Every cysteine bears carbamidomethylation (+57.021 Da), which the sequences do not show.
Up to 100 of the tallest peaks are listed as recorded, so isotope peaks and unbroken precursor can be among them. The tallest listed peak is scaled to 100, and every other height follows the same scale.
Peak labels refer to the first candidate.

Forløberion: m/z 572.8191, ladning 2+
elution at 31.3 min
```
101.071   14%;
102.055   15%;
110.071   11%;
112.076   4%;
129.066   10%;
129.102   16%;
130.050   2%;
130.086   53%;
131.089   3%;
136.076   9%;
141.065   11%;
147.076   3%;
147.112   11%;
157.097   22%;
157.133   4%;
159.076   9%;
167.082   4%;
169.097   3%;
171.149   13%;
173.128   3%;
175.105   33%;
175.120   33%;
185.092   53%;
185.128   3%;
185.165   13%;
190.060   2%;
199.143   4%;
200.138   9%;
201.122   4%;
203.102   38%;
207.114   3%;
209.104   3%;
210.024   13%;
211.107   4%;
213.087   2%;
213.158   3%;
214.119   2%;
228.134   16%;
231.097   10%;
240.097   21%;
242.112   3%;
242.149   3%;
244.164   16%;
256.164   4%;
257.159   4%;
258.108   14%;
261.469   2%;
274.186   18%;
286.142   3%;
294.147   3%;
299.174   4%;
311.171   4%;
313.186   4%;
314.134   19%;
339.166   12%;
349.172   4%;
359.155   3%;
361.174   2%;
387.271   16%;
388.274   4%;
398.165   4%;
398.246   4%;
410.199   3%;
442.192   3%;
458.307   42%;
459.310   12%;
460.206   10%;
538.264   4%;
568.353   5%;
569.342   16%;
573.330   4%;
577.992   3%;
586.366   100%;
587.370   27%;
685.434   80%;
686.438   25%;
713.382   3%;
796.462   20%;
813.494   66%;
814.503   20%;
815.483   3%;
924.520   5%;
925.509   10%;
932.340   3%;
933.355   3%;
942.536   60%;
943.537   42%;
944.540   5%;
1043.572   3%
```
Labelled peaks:
m/z 175.12: y1 +R
m/z 274.19: y2 +V
m/z 387.27: y3 +I
m/z 458.31: y4 +A
m/z 586.37: y5 +Q
m/z 685.43: y6 +V
m/z 813.49: y7 +Q
m/z 942.54: y8 +E
m/z 1043.57: y9 +T
m/z 203.10: b2 +TT
m/z 460.21: b4 +EQ
m/z 257.16: y2-NH3
m/z 569.34: y5-NH3
m/z 796.46: y7-NH3
m/z 924.52: y8-H2O
m/z 925.51: y8-NH3
m/z 185.09: b2-H2O
m/z 314.13: b3-H2O
m/z 442.19: b4-H2O
m/z 175.11: a2
m/z 157.13: internal-AI-CO
m/z 185.13: internal-AI
m/z 185.17: internal-IV-CO
m/z 200.14: internal-QV-CO
m/z 213.09: internal-TE-H2O
m/z 213.16: internal-IV
m/z 228.13: internal-QV
m/z 231.10: internal-TE
m/z 240.10: internal-EQ-H2O
m/z 258.11: internal-EQ
m/z 313.19: internal-QAI
m/z 359.16: internal-TEQ
m/z 101.07: imm Q
m/z 102.06: imm E
m/z 388.27: y3 iso1
m/z 459.31: y4 iso1
m/z 587.37: y5 iso1
m/z 686.44: y6 iso1
m/z 814.50: y7 iso1
m/z 943.54: y8 iso1
m/z 944.54: y8 iso2
Best candidate: TTEQVQAIVR
Probability: 0.99
Modified residues: none; Chemical formula: C48H85N15O17; Mass error: -1.0 ppm; Precursor neutral mass: 1143.624 Da; Order not shown by the fragments: none

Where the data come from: Protease: trypsin. The measurements were made on Q Exactive.